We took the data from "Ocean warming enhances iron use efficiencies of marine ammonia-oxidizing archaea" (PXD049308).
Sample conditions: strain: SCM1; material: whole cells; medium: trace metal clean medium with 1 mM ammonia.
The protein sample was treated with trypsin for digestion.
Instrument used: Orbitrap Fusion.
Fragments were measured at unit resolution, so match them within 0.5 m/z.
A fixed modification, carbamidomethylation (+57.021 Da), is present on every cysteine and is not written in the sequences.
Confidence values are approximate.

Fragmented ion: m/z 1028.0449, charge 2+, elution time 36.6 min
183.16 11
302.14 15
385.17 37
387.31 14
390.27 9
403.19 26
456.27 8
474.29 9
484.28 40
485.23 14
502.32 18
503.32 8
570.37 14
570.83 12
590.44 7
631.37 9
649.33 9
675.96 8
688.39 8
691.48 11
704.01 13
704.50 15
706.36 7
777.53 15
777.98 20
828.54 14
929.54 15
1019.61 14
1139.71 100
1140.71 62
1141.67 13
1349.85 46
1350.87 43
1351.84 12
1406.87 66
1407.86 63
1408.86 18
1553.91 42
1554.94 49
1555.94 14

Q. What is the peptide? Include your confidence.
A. DGETVFGPIPLTHTSLGSVK
Confidence in the match: firm

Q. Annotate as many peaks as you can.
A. [(302.14, "b3"), (385.17, "b4-H2O"), (390.27, "y4"), (403.19, "b4"), (474.29, "a5"), (484.28, "b5-H2O"), (485.23, "b5-H2O M+1"), (502.32, "b5"), (570.37, "y11^2"), (590.44, "y6"), (631.37, "b6-H2O"), (649.33, "b6"), (688.39, "b7-H2O"), (691.48, "y7"), (704.01, "y14^2"), (706.36, "b7"), (777.53, "y15^2"), (828.54, "y8"), (929.54, "y9"), (1139.71, "y11"), (1140.71, "y11 M+1"), (1349.85, "y13"), (1350.87, "y13 M+1"), (1406.87, "y14"), (1407.86, "y14 M+1"), (1553.91, "y15"), (1554.94, "y15 M+1")]

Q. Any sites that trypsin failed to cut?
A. None present.

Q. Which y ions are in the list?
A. y4, y6, y7, y8, y9, y11, y13, y14 and y15.